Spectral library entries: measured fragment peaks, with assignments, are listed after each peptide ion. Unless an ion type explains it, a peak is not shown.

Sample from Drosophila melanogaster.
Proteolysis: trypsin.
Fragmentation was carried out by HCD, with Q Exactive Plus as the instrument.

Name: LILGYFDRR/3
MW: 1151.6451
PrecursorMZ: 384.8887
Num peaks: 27
86.097 100 immonium L/I
112.087 5 immonium R-NH3
120.081 8 immonium F
136.076 11 immonium Y
143.118 2 internal-LG-CO
158.092 1 y1-NH3
166.114 14 y2(2+)
171.113 2 internal-LG
175.119 16 y1
199.181 40 a2
227.176 9 b2
297.163 1 y4(2+)
313.209 2 y2-H2O
314.193 2 y2-NH3
331.220 10 y2
378.693 3 y5(2+)
407.204 17 y6(2+)
426.167 1 internal-YFD
429.221 1 y3-NH3
454.740 2 y7-H2O(2+)
455.233 2 y7-NH3(2+)
463.746 85 y7(2+)
520.288 18 y8(2+)
576.291 3 y4-NH3
739.356 1 y5-NH3
795.390 1 y6-H2O
796.374 6 y6-NH3
Probability correct: 99%

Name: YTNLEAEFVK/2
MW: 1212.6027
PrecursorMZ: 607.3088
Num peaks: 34
84.045 4 immonium E-H2O
84.081 8 immonium K-NH3
86.097 21 immonium L/I
87.056 14 immonium N
120.081 5 immonium F
129.102 8 y1-H2O
130.086 9 y1-NH3
136.076 100 immonium Y
147.113 20 y1
200.140 10 internal-NL-CO
201.086 3 internal-EA
216.098 8 internal-TN
228.134 6 internal-NL
237.124 57 a2
246.181 8 y2
247.108 7 b2-H2O
265.118 24 b2
330.130 2 internal-EAE
348.156 3 internal-AEF
361.151 9 b3-H2O
379.161 18 b3
393.249 11 y3
458.226 3 internal-TNLE
477.198 4 internal-EAEF
492.247 3 b4
522.293 6 y4
593.330 27 y5
704.367 4 y6-H2O
722.372 36 y6
835.453 17 y7
932.473 8 y8-NH3
949.500 50 y8
1033.530 3 y9-NH3
1050.549 16 y9
Probability correct: 99%

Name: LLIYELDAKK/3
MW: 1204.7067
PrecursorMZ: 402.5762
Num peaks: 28
84.045 6 immonium E-H2O
84.082 5 immonium K-NH3
86.097 100 immonium L/I
88.040 4 immonium D
102.055 8 immonium E
129.102 11 y1-H2O
130.086 2 y1-NH3
136.076 17 immonium Y
147.113 5 y1
173.626 2 y3(2+)
199.181 43 a2
200.139 6 internal-AK
227.176 12 b2
249.160 14 internal-IY-CO
265.118 4 internal-YE-CO
277.155 3 internal-IY
293.114 3 internal-YE
343.199 2 y6-H2O(2+)
346.245 5 y3
406.198 2 internal-IYE
433.735 8 y7(2+)
461.272 4 y4
490.277 8 y8(2+)
546.819 2 y9(2+)
574.356 8 y5
685.390 2 y6-H2O
703.399 16 y6
866.463 20 y7
Probability correct: 99%

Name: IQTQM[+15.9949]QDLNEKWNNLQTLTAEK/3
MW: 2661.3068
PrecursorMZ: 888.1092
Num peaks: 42
212.103 8 internal-QT-H2O
225.123 24 b2-NH3
230.113 13 internal-QT
242.150 68 b2
244.093 6 internal-QD
258.145 5 y2-H2O
276.155 8 y2
343.197 11 b3
347.192 14 y3
448.240 26 y4
453.243 7 b4-H2O
561.324 11 y5
618.292 7 b5
662.372 21 y6
723.389 11 y12(2+)
787.909 5 y13(2+)
790.431 28 y7
807.727 9 y20(3+)
844.938 10 y14(2+)
845.433 13 y14(2+) iso1
850.419 5 y21(3+)
880.412 5 b14(2+)
882.107 24 precursor-H2O(3+)
901.480 10 y15(2+)
903.514 16 y8
958.987 13 y16(2+)
1014.510 10 y17-NH3(2+)
1017.557 15 y9
1023.017 15 y17(2+)
1064.539 13 y18-CH4SO(2+)
1070.496 5 b9-H2O
1096.536 35 y18(2+)
1128.563 6 y19-CH4SO(2+)
1131.603 23 y10
1152.055 18 y19-NH3(2+)
1160.566 20 y19(2+)
1179.091 38 y20-CH4SO(2+)
1202.580 13 y20-NH3(2+)
1211.089 100 y20(2+)
1266.612 7 y21-NH3(2+)
1317.678 26 y11
1445.770 6 y12
Probability correct: 99%

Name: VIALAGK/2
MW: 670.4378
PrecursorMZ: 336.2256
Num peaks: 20
72.082 100 immonium V
84.082 7 immonium K-NH3
86.097 75 immonium L/I
129.102 15 y1-H2O
130.087 4 y1-NH3
147.113 8 y1
157.134 4 internal-IA-CO
185.129 7 internal-IA
185.165 84 a2
186.124 4 y2-H2O
187.108 2 y2-NH3
204.134 16 y2
213.160 20 b2
257.161 2 y3-H2O
275.171 23 y3
284.197 2 b3
298.212 2 internal-IAL
388.255 6 y4
459.293 62 y5
572.377 13 y6
Probability correct: 99%